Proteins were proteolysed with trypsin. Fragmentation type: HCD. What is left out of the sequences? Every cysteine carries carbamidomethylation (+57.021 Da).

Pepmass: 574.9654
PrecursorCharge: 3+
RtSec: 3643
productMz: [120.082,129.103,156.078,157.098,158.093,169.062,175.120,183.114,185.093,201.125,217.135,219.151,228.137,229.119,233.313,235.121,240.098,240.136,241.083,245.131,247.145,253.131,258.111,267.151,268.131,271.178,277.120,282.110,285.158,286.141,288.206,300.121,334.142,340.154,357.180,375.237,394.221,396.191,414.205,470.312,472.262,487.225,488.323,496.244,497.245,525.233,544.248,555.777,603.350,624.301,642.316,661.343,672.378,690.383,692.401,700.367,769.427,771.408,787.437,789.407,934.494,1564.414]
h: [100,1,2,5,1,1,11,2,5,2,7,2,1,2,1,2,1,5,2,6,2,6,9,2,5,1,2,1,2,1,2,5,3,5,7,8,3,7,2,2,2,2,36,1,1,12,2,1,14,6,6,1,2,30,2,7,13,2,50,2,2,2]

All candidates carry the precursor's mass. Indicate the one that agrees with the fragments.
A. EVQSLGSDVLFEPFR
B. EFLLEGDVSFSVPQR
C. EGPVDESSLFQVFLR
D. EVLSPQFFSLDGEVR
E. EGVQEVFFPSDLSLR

Option E. In terms of matched b and y ions, the counts are 3 for A, 2 for B, 2 for C, 2 for D and 11 for E.

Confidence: 99%
Ions assigned: [(120.082, "immonium F"), (129.103, "GV-CO internal"), (157.098, "GV internal"), (158.093, "y1-NH3"), (169.062, "b2-H2O"), (175.120, "y1"), (183.114, "LS-H2O internal"), (185.093, "PS internal"), (201.125, "LS internal"), (217.135, "FP-CO internal"), (219.151, "VF-CO internal"), (228.137, "VQ internal"), (229.119, "EV internal"), (240.098, "QE-H2O internal"), (245.131, "FP internal"), (247.145, "VF internal"), (258.111, "QE internal"), (268.131, "b3-H2O"), (271.178, "y2-NH3"), (282.110, "PSD-H2O internal"), (285.158, "GVQ internal"), (286.141, "b3"), (288.206, "y2"), (300.121, "PSD internal"), (357.180, "VQE internal"), (375.237, "y3"), (394.221, "y7 2+"), (396.191, "b4-H2O"), (414.205, "b4"), (470.312, "y4-H2O"), (488.323, "y4"), (525.233, "b5-H2O"), (603.350, "y5"), (624.301, "b6-H2O"), (642.316, "b6"), (672.378, "y6-H2O"), (690.383, "y6"), (769.427, "y7-H2O"), (787.437, "y7")]